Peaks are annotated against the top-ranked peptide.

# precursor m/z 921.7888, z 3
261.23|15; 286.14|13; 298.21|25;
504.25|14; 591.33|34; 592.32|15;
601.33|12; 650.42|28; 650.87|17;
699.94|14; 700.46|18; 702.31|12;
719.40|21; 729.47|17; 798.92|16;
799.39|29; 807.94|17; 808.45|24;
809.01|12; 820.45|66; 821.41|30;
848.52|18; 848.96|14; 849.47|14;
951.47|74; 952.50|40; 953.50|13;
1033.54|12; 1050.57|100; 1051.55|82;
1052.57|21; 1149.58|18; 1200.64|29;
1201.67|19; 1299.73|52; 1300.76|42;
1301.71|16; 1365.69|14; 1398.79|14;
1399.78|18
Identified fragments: y3 +GGK = 261.23, y5 +NE = 504.25, y6 +S = 591.33, y7 +Q = 719.40, y8 +T = 820.45, y9 +M = 951.47, y10 +V = 1050.57, y11 +V = 1149.58, y13 +DT = 1365.69, b7 = 729.47, b12 = 1200.64, b13 +V = 1299.73, b13++ = 650.42, b14 +V = 1398.79, b14++ = 699.94, b16++ +DT = 807.94, y7-NH3 = 702.31, y10-NH3 = 1033.54, b3-H2O = 286.14, b16-H2O++ = 798.92, b17-H2O++ = 848.52, y6 M+1 = 592.32, y8 M+1 = 821.41, y9 M+1 = 952.50, y10 M+1 = 1051.55, b12 M+1 = 1201.67, b13 M+1 = 1300.76
Potential peptides:
- DTSIGVRPSETGVVDTVVMTQSNEGGK: highly likely
PTMs: none
Molecular formula: C113H191N33O45S
Theoretical neutral mass: 2762.3393 Da
Share of listed intensity explained: 78%
Cleavages seen: 12 of 26
Protein: DNA-directed RNA polymerase subunit beta (Nmar_0347, A9A459)
Neutral mass: 2762.345 Da

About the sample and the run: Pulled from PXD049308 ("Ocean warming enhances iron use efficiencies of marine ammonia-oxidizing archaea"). The sample originates from Nitrosopumilus maritimus SCM1. Sample conditions: strain: SCM1; material: whole cells; medium: trace metal clean medium with 1 mM ammonia. The proteins had been digested by trypsin. Acquisition instrument: Orbitrap Fusion. Fragment masses are of low resolution, good to about 0.5 m/z.